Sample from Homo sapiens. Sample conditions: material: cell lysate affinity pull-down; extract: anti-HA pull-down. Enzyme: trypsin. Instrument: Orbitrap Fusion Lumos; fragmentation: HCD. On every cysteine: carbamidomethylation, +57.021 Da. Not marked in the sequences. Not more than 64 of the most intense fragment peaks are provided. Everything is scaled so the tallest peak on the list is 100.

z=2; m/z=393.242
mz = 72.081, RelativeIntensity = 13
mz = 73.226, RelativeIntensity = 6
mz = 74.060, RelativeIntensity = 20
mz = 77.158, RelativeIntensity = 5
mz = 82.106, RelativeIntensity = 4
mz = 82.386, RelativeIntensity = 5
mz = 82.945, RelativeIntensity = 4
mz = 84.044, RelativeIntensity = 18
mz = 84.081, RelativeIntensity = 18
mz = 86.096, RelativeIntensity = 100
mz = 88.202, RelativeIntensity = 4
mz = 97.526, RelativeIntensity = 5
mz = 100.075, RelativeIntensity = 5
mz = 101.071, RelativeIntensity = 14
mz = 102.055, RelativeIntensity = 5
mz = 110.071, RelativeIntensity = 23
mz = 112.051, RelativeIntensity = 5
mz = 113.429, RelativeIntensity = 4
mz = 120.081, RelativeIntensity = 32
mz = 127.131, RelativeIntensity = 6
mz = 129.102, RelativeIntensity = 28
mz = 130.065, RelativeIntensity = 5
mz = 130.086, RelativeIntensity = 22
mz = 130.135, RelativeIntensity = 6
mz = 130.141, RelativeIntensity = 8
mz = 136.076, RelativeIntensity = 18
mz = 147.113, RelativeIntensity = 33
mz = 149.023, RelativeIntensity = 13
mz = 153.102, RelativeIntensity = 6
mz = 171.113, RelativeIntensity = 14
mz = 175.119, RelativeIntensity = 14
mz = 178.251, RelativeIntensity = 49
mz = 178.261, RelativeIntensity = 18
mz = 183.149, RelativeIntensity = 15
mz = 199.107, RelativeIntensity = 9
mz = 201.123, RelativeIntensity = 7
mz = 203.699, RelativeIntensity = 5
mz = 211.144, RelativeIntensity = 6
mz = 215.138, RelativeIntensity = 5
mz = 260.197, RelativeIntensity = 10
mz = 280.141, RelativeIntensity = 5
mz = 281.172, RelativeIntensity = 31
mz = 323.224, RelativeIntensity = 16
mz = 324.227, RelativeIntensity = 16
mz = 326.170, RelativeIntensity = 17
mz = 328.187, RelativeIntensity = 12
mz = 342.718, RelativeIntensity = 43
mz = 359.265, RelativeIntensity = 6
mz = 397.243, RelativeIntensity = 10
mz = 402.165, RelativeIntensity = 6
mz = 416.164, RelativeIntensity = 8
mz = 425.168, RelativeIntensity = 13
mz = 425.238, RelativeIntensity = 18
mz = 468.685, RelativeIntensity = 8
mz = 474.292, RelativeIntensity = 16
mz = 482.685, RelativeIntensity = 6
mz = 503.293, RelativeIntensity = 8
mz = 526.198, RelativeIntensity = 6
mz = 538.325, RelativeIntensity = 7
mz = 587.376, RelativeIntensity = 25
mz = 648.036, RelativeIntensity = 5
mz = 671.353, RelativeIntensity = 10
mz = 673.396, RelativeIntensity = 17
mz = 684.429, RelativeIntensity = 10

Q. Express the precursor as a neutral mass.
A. Evaluating 2 × (m/z − 1.00728) gives 784.469 Da.

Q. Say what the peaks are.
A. 86.096 is imm(L/I), 342.718 is y6 2+, 147.113 is y1, 129.102 is y1-H2O, 587.376 is y5, 130.086 is y1-NH3, 74.060 is a1, 425.238 is internal PLDV, 84.081 is imm(K-NH3), 326.170 is internal PLD, 474.292 is y4, 171.113 is a2, 72.081 is imm(V), 328.187 is internal LDV, 260.197 is y2, 684.429 is y6, 199.107 is b2, 538.325 is internal PLDVI, 359.265 is y3

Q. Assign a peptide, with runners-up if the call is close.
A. TPLDVIK
Estimated confidence: 0.98